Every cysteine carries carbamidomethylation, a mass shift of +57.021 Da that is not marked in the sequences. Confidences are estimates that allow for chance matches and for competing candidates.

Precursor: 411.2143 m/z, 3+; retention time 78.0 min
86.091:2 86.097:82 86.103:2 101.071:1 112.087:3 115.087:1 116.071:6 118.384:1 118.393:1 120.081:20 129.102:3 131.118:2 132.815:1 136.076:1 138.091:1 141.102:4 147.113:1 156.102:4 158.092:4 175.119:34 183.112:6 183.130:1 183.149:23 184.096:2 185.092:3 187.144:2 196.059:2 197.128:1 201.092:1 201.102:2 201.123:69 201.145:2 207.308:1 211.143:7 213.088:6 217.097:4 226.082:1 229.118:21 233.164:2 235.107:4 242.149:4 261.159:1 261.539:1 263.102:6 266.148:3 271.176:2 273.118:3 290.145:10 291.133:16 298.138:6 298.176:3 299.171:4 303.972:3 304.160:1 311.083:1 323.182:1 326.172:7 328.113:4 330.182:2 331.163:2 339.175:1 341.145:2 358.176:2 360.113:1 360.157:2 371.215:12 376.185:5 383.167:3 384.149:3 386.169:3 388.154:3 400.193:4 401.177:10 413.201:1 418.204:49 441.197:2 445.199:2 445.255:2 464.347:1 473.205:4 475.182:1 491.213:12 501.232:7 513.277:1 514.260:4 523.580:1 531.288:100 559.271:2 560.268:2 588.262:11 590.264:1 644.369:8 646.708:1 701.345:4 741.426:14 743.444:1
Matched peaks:
86.097	Imm-L/I
101.071	Imm-Q
112.087	Imm-R-NH3
120.081	Imm-F
158.092	y(1)-NH3
175.119	y(1)
183.149	PI-CO internal
185.092	DP-CO internal
201.092	y(3)-NH3++
201.123	a(2)
211.143	PI internal
213.088	DP internal
229.118	b(2)
233.164	LF-CO internal
235.107	FD-CO internal
242.149	IQ internal
261.159	LF internal
263.102	FD internal
266.148	y(4)++
273.118	y(2)-NH3
290.145	y(2)
326.172	DPI internal
358.176	b(3)-H2O
360.157	FDP internal
371.215	y(6)++
376.185	b(3)
400.193	y(3)-H2O
401.177	y(3)-NH3
418.204	y(3)
473.205	b(4)-H2O
491.213	b(4)
513.277	y(4)-H2O
514.260	y(4)-NH3
531.288	y(4)
560.268	a(5)
588.262	b(5)
644.369	y(5)
701.345	b(6)
741.426	y(6)
Ranking:
#1 DLFDPIIQDR, near certain
Theoretical neutral mass: 1230.6245 Da
Mass error: -2.7 ppm
Cleavages seen: 8 of 9
From protein: Creatine kinase M-type (Ckm, P07310)
Protein positions: 87-96
Protein's organism: Mus musculus
Observed mass: 1230.621 Da
Residues whose order the peaks leave open: D1-L2

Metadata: The sample material stems from Mus musculus. The proteins underwent trypsin digestion. Recorded with HCD fragmentation (instrument: Q Exactive HF).